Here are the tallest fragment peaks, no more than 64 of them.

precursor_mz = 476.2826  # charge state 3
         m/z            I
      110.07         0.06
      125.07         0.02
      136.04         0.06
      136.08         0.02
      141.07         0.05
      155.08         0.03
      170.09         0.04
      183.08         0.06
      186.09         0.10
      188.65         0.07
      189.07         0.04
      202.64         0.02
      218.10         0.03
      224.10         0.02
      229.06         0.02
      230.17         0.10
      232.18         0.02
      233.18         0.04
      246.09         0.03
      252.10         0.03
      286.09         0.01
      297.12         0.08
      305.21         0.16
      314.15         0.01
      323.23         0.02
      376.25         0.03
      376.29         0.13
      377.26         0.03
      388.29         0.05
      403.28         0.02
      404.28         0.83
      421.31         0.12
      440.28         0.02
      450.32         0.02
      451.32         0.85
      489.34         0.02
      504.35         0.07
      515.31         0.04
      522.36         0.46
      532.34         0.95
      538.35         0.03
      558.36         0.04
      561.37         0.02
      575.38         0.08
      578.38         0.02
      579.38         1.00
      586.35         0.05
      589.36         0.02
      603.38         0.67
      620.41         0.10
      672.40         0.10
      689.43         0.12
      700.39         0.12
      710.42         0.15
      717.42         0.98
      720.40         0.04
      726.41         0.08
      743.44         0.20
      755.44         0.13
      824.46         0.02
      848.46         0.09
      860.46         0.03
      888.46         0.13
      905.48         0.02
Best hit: (tmtpro)-VQANMGAK(tmtpro)
Estimated probability: 0.99
Calculated monoisotopic mass: 1425.8259 Da
Error: +0.0 ppm
Bond coverage: 7 of 7
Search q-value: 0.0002
From protein: Methylmalonate-semialdehyde/malonate-semialdehyde dehydrogenase [acylating], mitochondrial (Aldh6a1, Q02253)
Residues: 280-287
Peaks accounted for: 579.38 (y3) | 717.42 (b4) | 532.34 (b2) | 451.32 (y1) | 404.28 (b1) | 603.38 (b3) | 522.36 (y2) | 305.21 (tag ion) | 710.42 (y4) | 888.46 (b6-NH3) | 376.29 (a1) | 689.43 (a4) | 700.39 (b4-NH3) | 186.09 (int. AN) | 848.46 (b5) | 575.38 (a3) | 504.35 (a2) | 586.35 (b3-NH3) | 189.07 (int. MG) | 515.31 (b2-NH3) | 246.09 (int. NM) | 218.10 (int. NM-CO) | 561.37 (y3-H2O) | 905.48 (b6) | 824.46 (y5) | 314.15 (int. QAN)

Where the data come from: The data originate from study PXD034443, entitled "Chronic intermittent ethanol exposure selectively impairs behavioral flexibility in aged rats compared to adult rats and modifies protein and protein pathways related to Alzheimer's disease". The sample under study is from Rattus norvegicus. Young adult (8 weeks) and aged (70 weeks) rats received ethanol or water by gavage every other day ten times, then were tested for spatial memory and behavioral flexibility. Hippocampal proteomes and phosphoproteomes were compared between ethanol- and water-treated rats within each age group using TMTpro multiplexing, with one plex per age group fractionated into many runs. Conditions of this sample: material: hippocampus; time: young adult (8 weeks old at start); tmt mix: ethanol gavage and water gavage rats; fraction: 10. Digest: trypsin. Instrument used: Q Exactive HF.